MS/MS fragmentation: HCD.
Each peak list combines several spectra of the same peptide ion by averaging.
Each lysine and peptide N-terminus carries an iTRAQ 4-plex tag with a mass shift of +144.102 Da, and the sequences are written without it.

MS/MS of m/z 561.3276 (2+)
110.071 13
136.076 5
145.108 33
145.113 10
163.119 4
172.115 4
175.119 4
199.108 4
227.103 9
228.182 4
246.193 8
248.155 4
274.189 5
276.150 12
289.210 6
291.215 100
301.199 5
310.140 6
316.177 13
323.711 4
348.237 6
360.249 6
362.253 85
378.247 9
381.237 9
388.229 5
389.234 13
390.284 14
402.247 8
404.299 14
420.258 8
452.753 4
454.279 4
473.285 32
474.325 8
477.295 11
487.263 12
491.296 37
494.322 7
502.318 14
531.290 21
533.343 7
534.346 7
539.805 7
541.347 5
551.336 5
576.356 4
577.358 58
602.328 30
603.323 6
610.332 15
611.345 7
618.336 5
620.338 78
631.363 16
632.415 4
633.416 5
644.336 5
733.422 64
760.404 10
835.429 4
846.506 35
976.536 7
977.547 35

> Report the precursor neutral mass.
1120.641 Da, found by subtracting 1.00728 from the m/z and multiplying the difference by 2.

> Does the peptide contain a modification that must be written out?
No modifications to list.

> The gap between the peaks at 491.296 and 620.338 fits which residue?
The peaks are 129.042 apart, matching glutamate (E) with residue mass 129.043.

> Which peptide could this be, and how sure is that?
#1 MIIEEAK, 99%

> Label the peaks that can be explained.
m/z 291.215: y1
m/z 362.253: y2
m/z 620.338: y4
m/z 733.422: y5
m/z 491.296: y3
m/z 846.506: y6
m/z 145.108: tag ion
m/z 473.285: y3-H2O
m/z 602.328: y4-H2O
m/z 631.363: b4
m/z 502.318: b3
m/z 389.234: b2
m/z 276.150: b1
m/z 760.404: b5
m/z 474.325: a3
m/z 603.323: y4-H2O isotope
m/z 274.189: y1-NH3
m/z 248.155: a1

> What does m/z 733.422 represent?
The signal at m/z 733.422 is annotated y5: the last 5 residues (IEEAK), charge 1+.